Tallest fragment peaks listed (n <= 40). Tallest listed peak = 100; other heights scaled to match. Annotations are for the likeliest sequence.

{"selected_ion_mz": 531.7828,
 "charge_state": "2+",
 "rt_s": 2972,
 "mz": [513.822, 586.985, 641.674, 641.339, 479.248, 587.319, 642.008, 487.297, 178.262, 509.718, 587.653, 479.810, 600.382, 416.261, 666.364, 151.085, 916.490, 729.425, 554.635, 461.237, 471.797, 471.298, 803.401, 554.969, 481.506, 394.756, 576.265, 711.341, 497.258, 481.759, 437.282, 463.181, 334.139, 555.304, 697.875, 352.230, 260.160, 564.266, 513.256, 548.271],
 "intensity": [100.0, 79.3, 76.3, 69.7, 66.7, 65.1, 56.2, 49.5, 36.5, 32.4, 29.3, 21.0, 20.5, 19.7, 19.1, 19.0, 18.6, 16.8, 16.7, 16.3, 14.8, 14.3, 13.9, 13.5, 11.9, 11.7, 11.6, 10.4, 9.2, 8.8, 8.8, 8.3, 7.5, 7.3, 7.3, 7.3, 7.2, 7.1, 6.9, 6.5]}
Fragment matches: 260.160 is y(2) +LQ | 416.261 is y(3) +R | 487.297 is y(4) +A | 600.382 is y(5) +I | 729.425 is y(6) +E | 334.139 is b(3) +FGE | 463.181 is b(4) +E | 576.265 is b(5) +I | 803.401 is b(7) +AR | 916.490 is b(8) +L | 548.271 is a(5)
Possible identities:
* FGEEIARLQ	99%
Precursor error: +0.5 ppm
Bond coverage: 6 of 8
Protein's organism: Homo sapiens

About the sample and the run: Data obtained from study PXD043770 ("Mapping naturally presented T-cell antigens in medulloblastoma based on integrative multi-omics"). Sample species: Homo sapiens. Experimental condition: material: brain tumor tissue; clinical group: medulloblastoma; extract: HLA class I immunoprecipitation (W6/32). The peptides were not produced by a protease digestion step. These are CID spectra acquired on Orbitrap Fusion Lumos.